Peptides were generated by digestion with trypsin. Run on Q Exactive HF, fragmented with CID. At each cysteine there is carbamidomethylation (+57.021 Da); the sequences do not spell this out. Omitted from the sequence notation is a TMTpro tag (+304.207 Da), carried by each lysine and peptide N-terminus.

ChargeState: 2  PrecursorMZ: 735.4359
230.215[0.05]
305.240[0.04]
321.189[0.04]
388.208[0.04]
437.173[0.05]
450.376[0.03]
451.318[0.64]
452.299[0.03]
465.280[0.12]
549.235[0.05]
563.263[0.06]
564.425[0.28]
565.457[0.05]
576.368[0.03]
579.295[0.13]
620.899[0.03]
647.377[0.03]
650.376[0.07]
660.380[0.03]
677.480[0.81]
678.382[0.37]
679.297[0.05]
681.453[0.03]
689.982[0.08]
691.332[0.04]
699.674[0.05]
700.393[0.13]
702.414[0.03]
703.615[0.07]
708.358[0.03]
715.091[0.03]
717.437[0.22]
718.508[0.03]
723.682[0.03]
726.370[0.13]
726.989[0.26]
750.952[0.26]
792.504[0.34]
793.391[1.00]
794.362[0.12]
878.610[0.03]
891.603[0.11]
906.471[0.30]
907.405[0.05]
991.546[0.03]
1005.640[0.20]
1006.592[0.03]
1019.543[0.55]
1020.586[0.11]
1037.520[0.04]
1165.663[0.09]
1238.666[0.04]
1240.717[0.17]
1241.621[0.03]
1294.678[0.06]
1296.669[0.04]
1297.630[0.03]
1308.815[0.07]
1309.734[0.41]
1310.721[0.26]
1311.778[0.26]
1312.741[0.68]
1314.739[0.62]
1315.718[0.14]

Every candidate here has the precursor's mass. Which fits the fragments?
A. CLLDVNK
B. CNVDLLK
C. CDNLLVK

It is B, CNVDLLK. The number of matched b and y ions is 3 for A, 11 for B and 3 for C.

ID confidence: 99%
Explained peaks: [(451.318, "y1+"), (564.425, "y2+"), (579.295, "b2+"), (650.376, "a3+"), (677.480, "y3+"), (678.382, "b3+"), (792.504, "y4+"), (793.391, "b4+"), (891.603, "y5+"), (906.471, "b5+"), (1005.640, "y6+"), (1019.543, "b6+")]